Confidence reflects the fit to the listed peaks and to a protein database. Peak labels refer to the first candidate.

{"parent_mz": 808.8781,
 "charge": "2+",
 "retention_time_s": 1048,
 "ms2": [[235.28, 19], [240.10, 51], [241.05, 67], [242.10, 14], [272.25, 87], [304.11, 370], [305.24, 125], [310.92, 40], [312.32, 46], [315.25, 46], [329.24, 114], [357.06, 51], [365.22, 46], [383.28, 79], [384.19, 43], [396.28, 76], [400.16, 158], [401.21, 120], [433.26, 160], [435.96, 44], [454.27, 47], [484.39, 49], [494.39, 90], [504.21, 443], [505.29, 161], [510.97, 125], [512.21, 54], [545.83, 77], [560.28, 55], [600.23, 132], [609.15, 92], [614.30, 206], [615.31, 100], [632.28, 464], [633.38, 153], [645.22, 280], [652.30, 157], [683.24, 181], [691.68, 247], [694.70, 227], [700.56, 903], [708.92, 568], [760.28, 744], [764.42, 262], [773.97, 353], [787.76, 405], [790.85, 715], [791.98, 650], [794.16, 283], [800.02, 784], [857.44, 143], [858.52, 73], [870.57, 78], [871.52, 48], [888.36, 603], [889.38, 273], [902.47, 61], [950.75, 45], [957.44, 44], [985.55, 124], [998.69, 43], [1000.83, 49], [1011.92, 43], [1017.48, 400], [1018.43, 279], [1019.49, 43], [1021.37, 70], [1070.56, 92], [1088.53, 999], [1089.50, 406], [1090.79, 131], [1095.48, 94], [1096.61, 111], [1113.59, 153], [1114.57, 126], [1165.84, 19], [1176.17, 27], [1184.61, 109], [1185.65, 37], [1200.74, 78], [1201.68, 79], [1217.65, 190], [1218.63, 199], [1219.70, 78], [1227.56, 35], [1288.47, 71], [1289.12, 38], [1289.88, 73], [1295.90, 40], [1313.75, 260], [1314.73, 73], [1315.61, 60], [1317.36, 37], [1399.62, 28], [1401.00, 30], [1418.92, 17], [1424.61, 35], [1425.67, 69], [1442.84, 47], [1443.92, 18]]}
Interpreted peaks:
m/z 304.11: y_2 +ER
m/z 433.26: y_3 +E
m/z 504.21: y_4 +A
m/z 632.28: y_5 +Q
m/z 760.28: y_6 +K
m/z 888.36: y_7 +Q
m/z 1017.48: y_8 +E
m/z 1088.53: y_9 +A
m/z 1217.65: y_10 +E
m/z 708.92: y_12^2+ +QA
m/z 329.24: b_3 +AEQ
m/z 400.16: b_4 +A
m/z 600.23: b_6 +EA
m/z 857.44: b_8 +EQ
m/z 985.55: b_9 +K
m/z 1113.59: b_10 +Q
m/z 1184.61: b_11 +A
m/z 614.30: y_5-H2O
m/z 1070.56: y_9-H2O
m/z 1399.62: y_12-NH3
m/z 764.42: y_13-H2O^2+
m/z 383.28: b_4-NH3
m/z 1095.48: b_10-H2O
m/z 1424.61: b_13-H2O
m/z 1425.67: b_13-NH3
m/z 957.44: a_9
m/z 800.02: prec-H2O^2+
m/z 505.29: y_4 isotope
m/z 615.31: y_5-H2O isotope
m/z 633.38: y_5 isotope
m/z 858.52: b_8 isotope
m/z 889.38: y_7 isotope
m/z 1018.43: y_8 isotope
m/z 1089.50: y_9 isotope
m/z 1114.57: b_10 isotope
m/z 1185.65: b_11 isotope
Candidate peptides:
  AEQAEAEQKQAEER, confident, 99%
Formula: C64H105N21O28 | Theoretical neutral mass: 1615.7438 Da | Mass error: -1.3 ppm | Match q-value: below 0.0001 | Residues the ladder does not order: A1-E2, E13-R14

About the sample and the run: The runs appear to be MaxQuant result tables from an Orbitrap Elite acquisition labelled 'Sol', possibly a soluble fraction, numbered 2 to 6. The peptides come from proteins digested with trypsin. The fragment scans are low resolution (about ±0.5 m/z).